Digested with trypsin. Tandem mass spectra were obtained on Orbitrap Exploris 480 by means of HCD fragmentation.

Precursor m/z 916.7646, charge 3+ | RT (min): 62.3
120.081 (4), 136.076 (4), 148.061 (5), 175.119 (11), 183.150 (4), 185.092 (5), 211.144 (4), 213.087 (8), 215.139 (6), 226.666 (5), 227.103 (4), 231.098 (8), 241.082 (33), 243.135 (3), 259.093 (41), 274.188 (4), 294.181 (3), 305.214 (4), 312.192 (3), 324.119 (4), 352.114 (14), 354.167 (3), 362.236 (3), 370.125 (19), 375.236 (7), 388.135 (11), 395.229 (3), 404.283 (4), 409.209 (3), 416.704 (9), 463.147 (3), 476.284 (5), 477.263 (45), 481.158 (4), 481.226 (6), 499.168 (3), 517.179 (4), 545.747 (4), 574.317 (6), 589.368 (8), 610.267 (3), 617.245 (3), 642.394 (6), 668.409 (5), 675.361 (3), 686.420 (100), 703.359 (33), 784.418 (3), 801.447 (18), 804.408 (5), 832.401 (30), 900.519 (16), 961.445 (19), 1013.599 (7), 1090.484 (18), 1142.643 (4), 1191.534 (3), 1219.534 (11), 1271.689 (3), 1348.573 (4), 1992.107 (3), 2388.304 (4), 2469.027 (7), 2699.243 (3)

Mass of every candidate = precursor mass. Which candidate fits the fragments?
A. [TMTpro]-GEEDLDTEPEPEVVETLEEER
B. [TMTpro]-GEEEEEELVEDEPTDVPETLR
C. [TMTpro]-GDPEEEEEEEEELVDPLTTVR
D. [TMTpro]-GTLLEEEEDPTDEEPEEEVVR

Best fit: C

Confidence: 0.99
Fragment annotation:
175.119	y1
183.150	int(PL-CO)
185.092	int(DP-CO)
211.144	int(PL)
213.087	int(DP)
215.139	int(LT)
227.103	int(PE)
231.098	int(EE-CO)
241.082	int(EE-H2O)
243.135	int(EL)
259.093	int(EE)
274.188	y2
294.181	int(PLT-H2O)
305.214	cleaved tag
312.192	int(PLT)
362.236	b1
370.125	int(EEE-H2O)
375.236	y3
388.135	int(EEE)
476.284	y4
477.263	b2
517.179	int(EEEE)
574.317	b3
589.368	y5
668.409	y6-H2O
675.361	a4
686.420	y6
703.359	b4
784.418	y7-NH3
801.447	y7
804.408	a5
832.401	b5
900.519	y8
961.445	b6
1013.599	y9
1090.484	b7
1142.643	y10
1191.534	a8
1219.534	b8
1271.689	y11
1348.573	b9